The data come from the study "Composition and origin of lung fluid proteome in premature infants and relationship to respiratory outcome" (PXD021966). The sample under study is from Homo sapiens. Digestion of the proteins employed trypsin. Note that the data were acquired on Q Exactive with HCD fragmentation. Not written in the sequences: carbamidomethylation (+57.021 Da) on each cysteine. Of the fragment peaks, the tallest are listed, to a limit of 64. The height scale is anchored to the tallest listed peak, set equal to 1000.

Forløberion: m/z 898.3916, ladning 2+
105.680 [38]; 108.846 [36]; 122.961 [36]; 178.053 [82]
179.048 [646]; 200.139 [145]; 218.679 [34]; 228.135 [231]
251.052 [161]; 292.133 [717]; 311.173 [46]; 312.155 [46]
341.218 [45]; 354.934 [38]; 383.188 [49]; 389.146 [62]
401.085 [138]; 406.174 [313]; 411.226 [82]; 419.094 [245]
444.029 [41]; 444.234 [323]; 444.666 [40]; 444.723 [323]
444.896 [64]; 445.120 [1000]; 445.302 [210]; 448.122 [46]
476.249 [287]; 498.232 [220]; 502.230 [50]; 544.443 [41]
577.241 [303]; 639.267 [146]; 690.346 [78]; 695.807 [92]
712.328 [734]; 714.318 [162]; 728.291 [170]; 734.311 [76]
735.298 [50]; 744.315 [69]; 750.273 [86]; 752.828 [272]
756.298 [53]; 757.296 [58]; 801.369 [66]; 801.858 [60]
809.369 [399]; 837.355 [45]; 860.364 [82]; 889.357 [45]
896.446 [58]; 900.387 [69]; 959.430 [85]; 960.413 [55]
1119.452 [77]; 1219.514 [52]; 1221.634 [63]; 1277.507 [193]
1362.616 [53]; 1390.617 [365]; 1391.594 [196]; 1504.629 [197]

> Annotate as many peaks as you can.
y1 179.048, y2 292.133, y3 406.174, y7 837.355, b5 577.241, b8 860.364, b9 959.430, b10 1119.452, b12 1277.507, b12++ 639.267, b13 1390.617, b13++ 695.807, b14 1504.629, b14++ 752.828, b15++ 809.369, y3-NH3 389.146, y4-NH3 502.230, b14-NH3++ 744.315, a13 1362.616, LNL internal 341.218

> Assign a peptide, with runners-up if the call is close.
GEM(ox)SRPGEVCSALNLC
Estimated probability: 0.95

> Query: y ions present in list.
y1, y2, y3 and y7.

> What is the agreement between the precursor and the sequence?
theoretical_mz=898.3922; error=-0.7 ppm.